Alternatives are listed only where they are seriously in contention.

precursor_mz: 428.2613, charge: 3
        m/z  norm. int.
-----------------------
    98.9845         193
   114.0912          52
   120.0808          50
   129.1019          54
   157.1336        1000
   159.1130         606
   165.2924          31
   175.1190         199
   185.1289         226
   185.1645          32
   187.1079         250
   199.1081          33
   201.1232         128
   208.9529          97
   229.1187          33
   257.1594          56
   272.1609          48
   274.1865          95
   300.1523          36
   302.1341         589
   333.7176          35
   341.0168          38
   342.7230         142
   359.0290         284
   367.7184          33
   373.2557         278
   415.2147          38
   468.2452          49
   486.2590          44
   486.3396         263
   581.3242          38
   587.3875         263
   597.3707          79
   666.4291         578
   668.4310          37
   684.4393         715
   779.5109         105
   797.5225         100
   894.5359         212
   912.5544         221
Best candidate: AISVDLPTIVVR
Reliability: firm
Chemical formula: C58H103N15O17
Monoisotopic mass: 1281.7656 Da
Explained intensity: 87%
Bond coverage: 10 of 11
Fragment annotation: 175.1190 is y1+, 274.1865 is y2+, 373.2557 is y3+, 486.3396 is y4+, 587.3875 is y5+, 684.4393 is y6+, 342.7230 is y6++, 797.5225 is y7+, 912.5544 is y8+, 185.1289 is b2+, 272.1609 is b3+, 486.2590 is b5+, 257.1594 is y2-NH3+, 666.4291 is y6-H2O+, 333.7176 is y6-H2O++, 779.5109 is y7-H2O+, 894.5359 is y8-H2O+, 597.3707 is y11-H2O++, 468.2452 is b5-H2O+, 581.3242 is b6-H2O+, 157.1336 is a2+, 159.1130 is int. SV-CO, 187.1079 is int. SV, 199.1081 is int. PT, 201.1232 is int. IS, 229.1187 is int. DL, 302.1341 is int. SVD

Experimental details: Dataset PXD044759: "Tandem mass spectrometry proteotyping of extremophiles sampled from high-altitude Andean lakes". Environmental isolates cultivated from high-altitude Andean lakes were identified by tandem mass spectrometry proteotyping and compared with 16S rRNA gene sequencing. This dataset holds the shotgun proteome of isolate SS13, a potential new genus related to Chromatiaceae/Alteromonadaceae, searched against a Rheinheimera pan-proteome and its own genome-derived database. Sample details: organism: unclassified Chromatiaceae bacterium; strain: isolate SS13; material: cells. Proteins were proteolysed with trypsin. Instrument = Q Exactive HF.